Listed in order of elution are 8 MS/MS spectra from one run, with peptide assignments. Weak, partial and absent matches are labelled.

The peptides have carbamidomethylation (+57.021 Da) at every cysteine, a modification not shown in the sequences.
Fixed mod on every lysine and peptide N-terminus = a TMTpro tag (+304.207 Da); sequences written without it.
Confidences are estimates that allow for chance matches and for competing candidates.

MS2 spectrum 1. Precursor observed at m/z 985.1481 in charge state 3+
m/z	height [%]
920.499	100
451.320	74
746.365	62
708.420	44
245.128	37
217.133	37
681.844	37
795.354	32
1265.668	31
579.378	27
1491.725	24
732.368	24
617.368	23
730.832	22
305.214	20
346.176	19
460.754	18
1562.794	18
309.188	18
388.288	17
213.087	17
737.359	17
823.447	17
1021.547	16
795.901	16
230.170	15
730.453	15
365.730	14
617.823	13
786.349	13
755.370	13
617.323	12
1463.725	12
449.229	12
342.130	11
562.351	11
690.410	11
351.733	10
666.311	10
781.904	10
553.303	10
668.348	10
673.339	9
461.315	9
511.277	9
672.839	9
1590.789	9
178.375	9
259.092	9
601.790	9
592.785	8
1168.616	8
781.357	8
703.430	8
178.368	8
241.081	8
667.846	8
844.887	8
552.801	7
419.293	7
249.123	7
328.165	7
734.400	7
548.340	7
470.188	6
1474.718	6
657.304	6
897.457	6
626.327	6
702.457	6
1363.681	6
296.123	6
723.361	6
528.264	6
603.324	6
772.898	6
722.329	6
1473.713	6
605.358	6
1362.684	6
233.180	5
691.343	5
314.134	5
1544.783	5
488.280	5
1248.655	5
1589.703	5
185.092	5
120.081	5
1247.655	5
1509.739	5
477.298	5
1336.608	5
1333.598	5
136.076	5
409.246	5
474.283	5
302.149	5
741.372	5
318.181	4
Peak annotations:
451.320: y1
579.378: y2
708.420: y3
823.447: y4
920.499: y5
460.754: y5++
1021.547: y6
511.277: y6++
1168.616: y7
1265.668: y8
461.315: b1
601.790: b8++
666.311: b9++
730.832: b10++
1589.703: b11
795.354: b11++
844.887: b12++
562.351: y2-NH3
690.410: y3-H2O
1247.655: y8-H2O
617.368: b3-H3PO4
309.188: b3-H3PO4++
730.453: b4-H3PO4
365.730: b4-H3PO4++
897.457: b5-H2O
409.246: b5-H3PO4++
449.229: b5-H2O++
488.280: b7-H3PO4++
528.264: b7-H2O++
552.801: b8-H3PO4++
592.785: b8-H2O++
617.323: b9-H3PO4++
657.304: b9-H2O++
1362.684: b10-H3PO4
681.844: b10-H3PO4++
1491.725: b11-H3PO4
746.365: b11-H3PO4++
786.349: b11-H2O++
1590.789: b12-H3PO4
795.901: b12-H3PO4++
185.092: internal PD-CO
213.087: internal PD
217.133: internal PF-CO
241.081: internal EE-H2O
245.128: internal PF
249.123: internal FT
259.092: internal EE
296.123: internal TPD-H2O
314.134: internal TPD
328.165: internal PFT-H2O
342.130: internal PDE
346.176: internal PFT
470.188: internal PDEQ
120.081: immonium F
305.214: cleaved tag
553.303: b8-H3PO4++ isotope
617.823: b9-H3PO4++ isotope
1248.655: y8-H2O isotope
1363.681: b10-H3PO4 isotope
Peptide call: RSS[+79.9663]ISGTEEEEVPFTPDEQK
Assignment confidence: 0.75
Not ruled out: RS[+79.9663]SISGTEEEEVPFTPDEQK (0.20)
These differ only in where the modification sits.

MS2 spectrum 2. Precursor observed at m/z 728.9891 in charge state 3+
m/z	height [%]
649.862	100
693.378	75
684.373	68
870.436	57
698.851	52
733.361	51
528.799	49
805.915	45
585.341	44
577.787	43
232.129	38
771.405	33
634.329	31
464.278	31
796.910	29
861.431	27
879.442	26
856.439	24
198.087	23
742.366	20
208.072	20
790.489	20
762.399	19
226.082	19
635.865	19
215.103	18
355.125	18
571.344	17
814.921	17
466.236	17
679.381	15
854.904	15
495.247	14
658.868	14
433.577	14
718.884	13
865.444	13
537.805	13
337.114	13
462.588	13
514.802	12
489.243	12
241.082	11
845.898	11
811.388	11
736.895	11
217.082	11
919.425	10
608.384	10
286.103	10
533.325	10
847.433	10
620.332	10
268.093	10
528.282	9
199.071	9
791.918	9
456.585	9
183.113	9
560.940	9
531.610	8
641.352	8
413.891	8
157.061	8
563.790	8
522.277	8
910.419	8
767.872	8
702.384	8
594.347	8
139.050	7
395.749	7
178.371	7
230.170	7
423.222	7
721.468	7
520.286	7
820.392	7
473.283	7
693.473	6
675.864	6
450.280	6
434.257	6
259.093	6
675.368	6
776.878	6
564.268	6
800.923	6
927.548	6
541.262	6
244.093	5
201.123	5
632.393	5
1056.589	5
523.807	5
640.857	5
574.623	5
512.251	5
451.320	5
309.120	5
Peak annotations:
232.129: y2
608.384: b2
721.468: b3
577.787: b6++
634.329: b7++
698.851: b8++
742.366: b9++
215.103: y2-NH3
790.489: b4-H3PO4
395.749: b4-H3PO4++
927.548: b5-H3PO4
464.278: b5-H3PO4++
1056.589: b6-H3PO4
528.799: b6-H3PO4++
585.341: b7-H3PO4++
649.862: b8-H3PO4++
693.378: b9-H3PO4++
733.361: b9-H2O++
736.895: b10-H3PO4++
776.878: b10-H2O++
820.392: b11-H3PO4++
693.473: a3
Peptide call: FRIS[+79.9663]HELESSS[+79.9663]SEVN
Assignment confidence: 0.50
Not ruled out: FRIS[+79.9663]HELESS[+79.9663]SSEVN (0.35); FRIS[+79.9663]HELESSSS[+79.9663]EVN (0.05)
These differ only in where the modification sits.

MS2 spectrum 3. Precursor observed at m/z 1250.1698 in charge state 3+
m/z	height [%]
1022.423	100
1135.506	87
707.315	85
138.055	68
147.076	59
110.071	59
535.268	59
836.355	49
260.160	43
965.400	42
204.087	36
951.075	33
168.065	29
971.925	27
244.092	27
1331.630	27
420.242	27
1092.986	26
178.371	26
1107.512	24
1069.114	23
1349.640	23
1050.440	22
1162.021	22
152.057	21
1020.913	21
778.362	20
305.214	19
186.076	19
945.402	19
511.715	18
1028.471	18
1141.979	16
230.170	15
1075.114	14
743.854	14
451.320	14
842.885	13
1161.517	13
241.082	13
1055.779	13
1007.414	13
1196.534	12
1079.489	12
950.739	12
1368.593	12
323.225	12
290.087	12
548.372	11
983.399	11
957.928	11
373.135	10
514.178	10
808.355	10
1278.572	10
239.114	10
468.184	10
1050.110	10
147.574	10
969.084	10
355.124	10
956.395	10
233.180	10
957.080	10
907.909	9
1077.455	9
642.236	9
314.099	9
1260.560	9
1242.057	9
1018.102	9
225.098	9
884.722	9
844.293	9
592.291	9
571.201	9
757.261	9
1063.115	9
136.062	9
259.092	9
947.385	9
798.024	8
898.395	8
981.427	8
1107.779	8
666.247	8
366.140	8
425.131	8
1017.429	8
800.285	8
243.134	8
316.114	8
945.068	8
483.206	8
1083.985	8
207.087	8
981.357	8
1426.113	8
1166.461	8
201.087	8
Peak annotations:
147.076: y1
260.160: y2
420.242: b1
535.268: b2
592.291: b3
707.315: b4
836.355: b5
965.400: b6
1022.423: b7
1135.506: b8
1349.640: b10
743.854: b11++
956.395: b14++
1020.913: b15++
1077.455: b16++
1141.979: b17++
243.134: y2-NH3
981.357: y9-H2O
947.385: b6-H2O
1331.630: b10-H2O
778.362: b12-H3PO4++
842.885: b13-H3PO4++
971.925: b15-H3PO4++
1028.471: b16-H3PO4++
1092.986: b17-H3PO4++
1161.517: b18-H3PO4++
1107.512: a8
201.087: internal AE
207.087: internal HS-H2O
225.098: internal HS
239.114: internal TH
241.082: internal EE-H2O
244.092: internal QD
259.092: internal EE
316.114: internal EEG
373.135: internal AEDG
468.184: internal HSQD
110.071: immonium H
305.214: cleaved tag
1162.021: b18-H3PO4++ isotope
Peptide call: DDGDEEGLLTHS[+79.9663]EEELEHSQDT[+79.9663]DAEDGALQ
Assignment confidence: 0.55
Not ruled out: DDGDEEGLLTHS[+79.9663]EEELEHS[+79.9663]QDTDAEDGALQ (0.45)
These differ only in where the modification sits.

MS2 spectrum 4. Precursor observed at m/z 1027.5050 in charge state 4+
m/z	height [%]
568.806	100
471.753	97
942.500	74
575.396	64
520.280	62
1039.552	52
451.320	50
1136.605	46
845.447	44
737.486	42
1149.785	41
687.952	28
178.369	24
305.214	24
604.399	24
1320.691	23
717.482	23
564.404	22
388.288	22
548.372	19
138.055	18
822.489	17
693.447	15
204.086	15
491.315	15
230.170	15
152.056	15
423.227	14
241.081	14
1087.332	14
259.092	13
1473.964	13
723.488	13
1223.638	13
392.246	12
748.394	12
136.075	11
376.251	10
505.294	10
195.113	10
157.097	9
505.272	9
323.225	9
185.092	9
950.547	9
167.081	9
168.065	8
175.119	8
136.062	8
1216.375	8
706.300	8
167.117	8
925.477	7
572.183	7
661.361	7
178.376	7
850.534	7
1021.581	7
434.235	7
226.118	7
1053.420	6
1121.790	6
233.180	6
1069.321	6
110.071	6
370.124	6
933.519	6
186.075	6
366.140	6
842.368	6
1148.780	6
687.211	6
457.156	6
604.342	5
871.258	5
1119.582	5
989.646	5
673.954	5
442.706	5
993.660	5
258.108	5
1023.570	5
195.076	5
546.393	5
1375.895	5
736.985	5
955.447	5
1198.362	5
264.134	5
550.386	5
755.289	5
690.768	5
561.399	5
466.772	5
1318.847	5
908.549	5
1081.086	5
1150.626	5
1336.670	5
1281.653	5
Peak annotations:
175.119: y1
434.235: y4
505.272: y5
604.342: y6
661.361: y7
748.394: y8
845.447: y9
423.227: y9++
942.500: y10
471.753: y10++
1039.552: y11
520.280: y11++
1136.605: y12
568.806: y12++
1223.638: y13
1320.691: y14
392.246: b1
491.315: b2
604.399: b3
717.482: b4
1149.785: b5
575.396: b5++
687.952: b7++
1473.964: b8
737.486: b8++
850.534: b10++
925.477: y10-NH3
1119.582: y12-NH3
1121.790: a5
157.097: internal GV
167.081: internal PS-H2O
167.117: internal PP-CO
185.092: internal PS
195.113: internal PP
226.118: internal PQ
457.156: internal PEDD
546.393: internal LK
572.183: internal PEDDD
687.211: internal PEDDDD
305.214: cleaved tag
Peptide call: SVLLKPQVPEDDDDS[+79.9663]DTDEPSPPPPSGVATSAR
Assignment confidence: 0.70
Not ruled out: SVLLKPQVPEDDDDSDT[+79.9663]DEPSPPPPSGVATSAR (0.30)
These differ only in where the modification sits.

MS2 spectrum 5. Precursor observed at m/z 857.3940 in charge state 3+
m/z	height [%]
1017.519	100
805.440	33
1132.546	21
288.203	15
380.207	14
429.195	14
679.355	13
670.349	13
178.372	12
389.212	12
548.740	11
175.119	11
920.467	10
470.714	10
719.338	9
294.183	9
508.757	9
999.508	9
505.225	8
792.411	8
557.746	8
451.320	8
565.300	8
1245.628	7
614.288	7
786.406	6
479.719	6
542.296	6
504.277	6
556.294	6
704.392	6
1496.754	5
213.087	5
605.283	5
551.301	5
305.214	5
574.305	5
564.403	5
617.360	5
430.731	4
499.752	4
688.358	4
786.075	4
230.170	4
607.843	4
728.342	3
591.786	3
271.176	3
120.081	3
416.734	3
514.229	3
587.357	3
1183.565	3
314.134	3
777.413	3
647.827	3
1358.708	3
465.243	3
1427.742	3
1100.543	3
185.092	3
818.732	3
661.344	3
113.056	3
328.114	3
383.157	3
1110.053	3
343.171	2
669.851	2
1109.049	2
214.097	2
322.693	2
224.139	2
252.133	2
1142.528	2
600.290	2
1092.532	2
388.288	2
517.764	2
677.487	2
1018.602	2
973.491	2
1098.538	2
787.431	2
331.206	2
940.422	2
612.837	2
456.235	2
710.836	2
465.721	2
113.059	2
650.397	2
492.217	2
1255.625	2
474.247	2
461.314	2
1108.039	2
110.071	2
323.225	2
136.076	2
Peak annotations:
175.119: y1
288.203: y2
504.277: y4
617.360: y5
704.392: y6
805.440: y7
920.467: y8
1017.519: y9
1132.546: y10
1245.628: y11
1358.708: y12
461.314: b1
343.171: b3++
429.195: b5++
479.719: b6++
271.176: y2-NH3
787.431: y7-H2O
999.508: y9-H2O
1427.742: y13-H3PO4
587.357: b3-H3PO4
294.183: b3-H3PO4++
322.693: b4-H3PO4++
380.207: b5-H3PO4++
940.422: b6-H2O
430.731: b6-H3PO4++
470.714: b6-H2O++
474.247: b7-H3PO4++
514.229: b7-H2O++
557.746: b8-H3PO4++
614.288: b9-H3PO4++
728.342: b11-H3PO4++
185.092: internal DP-CO
213.087: internal DP
314.134: internal PDT
328.114: internal DPD
305.214: cleaved tag
Peptide call: RGS[+79.9663]GDTSS[+79.9663]LIDPDTSLSELR
Assignment confidence: 0.55
Not ruled out: RGS[+79.9663]GDTS[+79.9663]SLIDPDTSLSELR (0.35); RGS[+79.9663]GDT[+79.9663]SSLIDPDTSLSELR (0.05)
These differ only in where the modification sits.

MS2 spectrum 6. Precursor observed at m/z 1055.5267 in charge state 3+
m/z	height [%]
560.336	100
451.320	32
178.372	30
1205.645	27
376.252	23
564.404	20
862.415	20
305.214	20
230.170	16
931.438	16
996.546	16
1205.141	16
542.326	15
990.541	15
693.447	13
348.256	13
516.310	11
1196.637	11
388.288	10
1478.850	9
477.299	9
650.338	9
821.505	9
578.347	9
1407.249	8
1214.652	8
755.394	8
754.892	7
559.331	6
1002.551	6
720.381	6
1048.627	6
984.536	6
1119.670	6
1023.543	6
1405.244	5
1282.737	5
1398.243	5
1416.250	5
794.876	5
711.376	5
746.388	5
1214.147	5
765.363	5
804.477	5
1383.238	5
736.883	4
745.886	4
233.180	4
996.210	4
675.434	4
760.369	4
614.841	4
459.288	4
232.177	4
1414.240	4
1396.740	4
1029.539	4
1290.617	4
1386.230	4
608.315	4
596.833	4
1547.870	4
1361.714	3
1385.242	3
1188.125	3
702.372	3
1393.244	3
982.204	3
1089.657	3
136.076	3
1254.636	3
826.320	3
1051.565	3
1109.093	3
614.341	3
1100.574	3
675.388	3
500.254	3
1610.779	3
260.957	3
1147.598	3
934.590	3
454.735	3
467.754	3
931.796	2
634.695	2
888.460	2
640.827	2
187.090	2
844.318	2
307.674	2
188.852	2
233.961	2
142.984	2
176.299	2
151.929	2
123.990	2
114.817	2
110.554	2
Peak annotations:
451.320: y1
564.404: y2
693.447: y3
821.505: y4
934.590: y5
1048.627: y6
1119.670: y7
560.336: y7++
1282.737: y8
1478.850: y10
376.252: b1
477.299: b2
760.369: b11++
675.434: y3-H2O
804.477: y4-NH3
516.310: y6-NH3++
1547.870: y11-H3PO4
1205.141: y19-H3PO4++
459.288: b2-H2O
996.546: b7-H3PO4
1290.617: b9-NH3
711.376: b11-H3PO4++
794.876: b12-H3PO4++
348.256: a1
650.338: internal PPNQGR
136.076: immonium Y
305.214: cleaved tag
1205.645: y19-H3PO4++ isotope
Peptide call: ATT[+79.9663]PPNQGRPDS[+79.9663]PVYANLQELK
Assignment confidence: 0.98
Molecular formula: C120[13C]14H218N32[15N]4O47P2
Calculated mass: 3163.5601 Da
Mass error: -0.6 ppm
Intensity explained: 50%
Bond coverage: 12 of 21
Order not shown by the fragments: T3-D11, P13-V14

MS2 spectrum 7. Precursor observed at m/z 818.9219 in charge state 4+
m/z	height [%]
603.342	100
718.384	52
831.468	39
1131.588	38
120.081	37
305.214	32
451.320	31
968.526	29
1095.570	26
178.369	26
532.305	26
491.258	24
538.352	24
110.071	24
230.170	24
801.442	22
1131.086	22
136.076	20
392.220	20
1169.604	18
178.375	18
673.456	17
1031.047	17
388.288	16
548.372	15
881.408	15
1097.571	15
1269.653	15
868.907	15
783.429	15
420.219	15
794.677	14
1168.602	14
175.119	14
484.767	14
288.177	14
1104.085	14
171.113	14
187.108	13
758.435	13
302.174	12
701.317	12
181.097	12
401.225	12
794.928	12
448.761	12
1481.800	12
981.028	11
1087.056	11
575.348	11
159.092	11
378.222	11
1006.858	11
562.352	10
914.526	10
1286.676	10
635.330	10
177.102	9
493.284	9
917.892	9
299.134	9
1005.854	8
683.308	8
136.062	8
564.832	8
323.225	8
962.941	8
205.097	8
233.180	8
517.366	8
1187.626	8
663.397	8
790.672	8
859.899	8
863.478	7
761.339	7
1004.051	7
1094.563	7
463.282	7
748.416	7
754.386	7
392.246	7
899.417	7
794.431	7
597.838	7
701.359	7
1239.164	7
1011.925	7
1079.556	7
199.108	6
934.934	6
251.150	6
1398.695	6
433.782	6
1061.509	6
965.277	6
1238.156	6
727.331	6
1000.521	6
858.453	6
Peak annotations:
175.119: y1
420.219: y4
491.258: y5
718.384: y7
831.468: y8
968.526: y9
484.767: y9++
1097.571: y10
1168.602: y11
1269.653: y12
635.330: y12++
1398.695: y13
1031.047: y16++
1095.570: y17++
1131.086: y18++
754.386: y18+++
1187.626: y19++
1238.156: y20++
1286.676: y21++
392.246: b1
463.282: b2
701.317: b4
899.417: b6
701.359: y7-NH3
1079.556: y10-H2O
1087.056: y17-NH3++
532.305: b3-H3PO4
603.342: b4-H3PO4
683.308: b4-H2O
801.442: b6-H3PO4
881.408: b6-H2O
914.526: b7-H3PO4
1004.051: b14-H3PO4++
1104.085: b16-H3PO4++
794.431: prec-H3PO4++++
171.113: internal PT-CO
181.097: internal PT-H2O
199.108: internal PT
251.150: internal HL
562.352: internal EK
663.397: internal TEK
110.071: immonium H
305.214: cleaved tag
794.677: prec-H3PO4++++ isotope
794.928: prec-H3PO4++++ 2nd isotope
1131.588: y18++ isotope
1169.604: y11 isotope
Peptide call: SAS[+79.9663]APTLAETEKETAEHLNLAGTSR
Assignment confidence: 0.98
Molecular formula: C123[13C]14H229N34[15N]4O51P
Calculated mass: 3271.6583 Da
Mass error: +0.1 ppm
Intensity explained: 56%
Bond coverage: 18 of 24
Order not shown by the fragments: S3-A4, T10-K12, N19-L20, G22-S24

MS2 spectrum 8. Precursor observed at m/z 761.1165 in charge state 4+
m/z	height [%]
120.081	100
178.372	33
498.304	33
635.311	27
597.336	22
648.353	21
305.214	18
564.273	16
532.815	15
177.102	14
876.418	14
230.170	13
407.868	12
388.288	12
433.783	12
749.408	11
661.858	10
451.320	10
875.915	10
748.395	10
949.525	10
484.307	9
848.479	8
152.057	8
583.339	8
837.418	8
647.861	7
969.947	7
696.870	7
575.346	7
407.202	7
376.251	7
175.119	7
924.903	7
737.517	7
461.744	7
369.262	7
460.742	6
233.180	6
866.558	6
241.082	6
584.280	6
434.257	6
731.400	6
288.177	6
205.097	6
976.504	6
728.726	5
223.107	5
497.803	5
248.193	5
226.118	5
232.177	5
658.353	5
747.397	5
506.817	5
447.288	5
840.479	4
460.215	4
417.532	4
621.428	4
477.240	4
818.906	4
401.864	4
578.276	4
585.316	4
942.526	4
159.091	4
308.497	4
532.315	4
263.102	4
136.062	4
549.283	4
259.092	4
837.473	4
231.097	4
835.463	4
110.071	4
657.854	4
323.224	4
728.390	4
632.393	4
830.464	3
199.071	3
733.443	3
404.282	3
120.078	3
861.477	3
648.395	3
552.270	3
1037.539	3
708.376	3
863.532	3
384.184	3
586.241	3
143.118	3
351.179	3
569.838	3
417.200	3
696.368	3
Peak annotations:
175.119: y1
477.240: y4
564.273: y5
635.311: y6
748.395: y7
861.477: y8
976.504: y9
376.251: b1
447.288: b2
575.346: b3
749.408: b5
848.479: b6
949.525: b7
460.215: y4-NH3
731.400: b5-H2O
830.464: b6-H2O
120.081: immonium F
305.214: cleaved tag
Peptide call: AAQSSVTAS[+79.9663]PQTEEFFDLIASSQSR
Assignment confidence: 0.95
Molecular formula: C121[13C]7H203N32[15N]2O49P
Calculated mass: 3040.4351 Da
Mass error: +0.6 ppm
Intensity explained: 31%
Bond coverage: 13 of 24
Order not shown by the fragments: A8-F16, S22-S24

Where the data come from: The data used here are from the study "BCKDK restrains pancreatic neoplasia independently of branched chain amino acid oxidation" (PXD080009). The sample originates from Mus musculus. Sample details: material: pancreas tissue; extract: phosphopeptide enrichment (Fe-NTA). For digestion, trypsin was used. Instrument: Orbitrap Fusion Lumos; fragmentation: HCD.